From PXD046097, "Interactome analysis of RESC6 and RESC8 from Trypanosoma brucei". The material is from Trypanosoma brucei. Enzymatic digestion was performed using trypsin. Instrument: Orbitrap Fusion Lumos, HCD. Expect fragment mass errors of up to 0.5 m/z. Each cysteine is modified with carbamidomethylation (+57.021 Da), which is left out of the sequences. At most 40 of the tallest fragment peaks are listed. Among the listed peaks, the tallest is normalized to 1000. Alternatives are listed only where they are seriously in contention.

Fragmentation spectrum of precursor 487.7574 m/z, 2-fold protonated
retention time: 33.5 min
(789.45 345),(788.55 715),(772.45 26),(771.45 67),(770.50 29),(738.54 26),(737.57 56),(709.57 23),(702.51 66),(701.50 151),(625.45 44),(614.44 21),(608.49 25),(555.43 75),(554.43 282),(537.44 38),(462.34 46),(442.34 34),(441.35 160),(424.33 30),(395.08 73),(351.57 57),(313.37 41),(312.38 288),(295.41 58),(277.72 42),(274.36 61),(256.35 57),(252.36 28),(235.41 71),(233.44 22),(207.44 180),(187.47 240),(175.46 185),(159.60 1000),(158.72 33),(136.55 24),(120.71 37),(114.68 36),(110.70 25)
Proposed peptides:
1) SVSFLEHR | secure
PTMs: none | Elemental formula: C43H67N13O13 | Calculated monoisotopic mass: 973.4981 Da | Mass error: +2.2 ppm | Matched intensity: 54% | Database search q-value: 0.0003 | Source protein: Acetyl-CoA carboxylase, putative (Tb08.10K10.720, Q57YR7) | Location: 1195-1202 | Taxon: Trypanosoma brucei
Peak annotations: 175.46 is y1, 256.35 is b3-H2O, 274.36 is b3, 312.38 is y2, 424.33 is y3-NH3, 441.35 is y3, 442.34 is y3 isotope, 537.44 is y4-NH3, 554.43 is y4, 555.43 is y4 isotope, 701.50 is y5, 702.51 is y5 isotope, 770.50 is y6-H2O, 771.45 is y6-NH3, 772.45 is y6-NH3 isotope, 788.55 is y6, 789.45 is y6 isotope